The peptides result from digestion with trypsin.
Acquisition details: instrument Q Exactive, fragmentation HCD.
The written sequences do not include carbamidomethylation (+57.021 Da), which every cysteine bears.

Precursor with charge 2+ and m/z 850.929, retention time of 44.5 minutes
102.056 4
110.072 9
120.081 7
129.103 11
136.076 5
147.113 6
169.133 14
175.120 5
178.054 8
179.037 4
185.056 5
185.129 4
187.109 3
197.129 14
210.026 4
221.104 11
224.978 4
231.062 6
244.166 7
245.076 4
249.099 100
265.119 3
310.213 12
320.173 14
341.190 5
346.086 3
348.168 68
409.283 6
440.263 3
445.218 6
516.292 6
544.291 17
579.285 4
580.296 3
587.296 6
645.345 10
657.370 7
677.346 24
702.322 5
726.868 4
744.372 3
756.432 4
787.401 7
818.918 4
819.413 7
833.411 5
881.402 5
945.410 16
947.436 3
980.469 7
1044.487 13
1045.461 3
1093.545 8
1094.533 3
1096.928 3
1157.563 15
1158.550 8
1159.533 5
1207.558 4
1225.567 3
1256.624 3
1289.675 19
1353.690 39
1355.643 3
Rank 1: [-17.0265]-QHVPVLVNEDM[+15.9949]VGHK
Probability correct: 0.99
Calculated mass: 1699.8352 Da; Share of listed intensity explained: 73%; Bonds covered: 11 of 14; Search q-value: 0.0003; Precursor neutral mass: 1699.843 Da; Order not fixed by the main ion series: Q1-H2, N8-E9, G13-H14
Peak assignments:
147.113,y1
341.190,y3
440.263,y4
587.296,y5
702.322,y6
945.410,y8
1044.487,y9
1157.563,y10
579.285,y10^2
1256.624,y11
1353.690,y12
677.346,y12^2
726.868,y13^2
249.099,b2
348.168,b3
445.218,b4
544.291,b5
657.370,b6
756.432,b7
129.103,y1-H2O
645.345,y12-CH4SO^2
221.104,a2
320.173,a3
516.292,a5
169.133,VP-CO internal
197.129,VP internal
245.076,ED internal
310.213,PVL internal
409.283,VPVL internal
102.056,imm. E
110.072,imm. H